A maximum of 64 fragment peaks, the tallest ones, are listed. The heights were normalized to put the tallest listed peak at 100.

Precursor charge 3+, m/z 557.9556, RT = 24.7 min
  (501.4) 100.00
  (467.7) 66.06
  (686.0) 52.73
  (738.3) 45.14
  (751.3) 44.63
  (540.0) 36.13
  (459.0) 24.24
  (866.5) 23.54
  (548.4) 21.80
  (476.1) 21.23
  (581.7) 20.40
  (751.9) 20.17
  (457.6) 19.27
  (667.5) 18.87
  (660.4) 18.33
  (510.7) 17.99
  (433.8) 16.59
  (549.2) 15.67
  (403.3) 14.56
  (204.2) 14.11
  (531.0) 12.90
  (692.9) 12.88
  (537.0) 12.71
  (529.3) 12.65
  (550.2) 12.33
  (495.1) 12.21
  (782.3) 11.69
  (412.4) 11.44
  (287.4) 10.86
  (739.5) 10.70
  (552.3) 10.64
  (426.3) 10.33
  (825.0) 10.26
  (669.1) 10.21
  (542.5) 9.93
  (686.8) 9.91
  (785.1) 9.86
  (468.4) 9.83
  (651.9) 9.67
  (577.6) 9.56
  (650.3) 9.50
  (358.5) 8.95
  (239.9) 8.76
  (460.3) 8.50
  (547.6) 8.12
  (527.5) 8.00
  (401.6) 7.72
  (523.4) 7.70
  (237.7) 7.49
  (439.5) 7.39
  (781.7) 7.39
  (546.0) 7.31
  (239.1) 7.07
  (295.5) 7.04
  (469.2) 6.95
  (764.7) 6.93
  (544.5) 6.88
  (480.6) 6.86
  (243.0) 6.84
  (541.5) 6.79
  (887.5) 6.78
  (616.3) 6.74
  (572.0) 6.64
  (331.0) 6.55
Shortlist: {"GIMAHIDAGKTTATER": 0.99}
PTMs: none; Error: +2.4 ppm; Protein: Elongation factor G (fusA, A0A2T5IP98); Location: 15-30; Precursor neutral mass: 1670.845 Da; Specificity: one end was not made by the enzyme; Order taken from the database: G1-I2, H5-D7, A8-G9, K10-T11, T12-R16
Fragment matches: 433.8 [b_9++] | 467.7 [y_9++] | 501.4 [y_14+++] | 548.4 [b_11++] | 552.3 [precursor-H2O+++] | 650.3 [y_12++] | 660.4 [y_6-H2O] | 686.0 [y_13++] | 738.3 [b_7] | 739.5 [b_7 13C] | 751.3 [y_14++] | 866.5 [b_9]

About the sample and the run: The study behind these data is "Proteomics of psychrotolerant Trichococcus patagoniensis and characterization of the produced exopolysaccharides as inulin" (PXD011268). The sample comes from Trichococcus patagoniensis. Conditions of this sample: strain: DSM 18806T; material: cells; treatment: growth at 30 °C; extract: French press lysate, in-gel tryptic digest; fraction: gel slice a. Protein cleavage by trypsin. For these measurements the instrument was LTQ Orbitrap and fragmentation was done by CID. The fragment scans are low resolution (about ±0.5 m/z).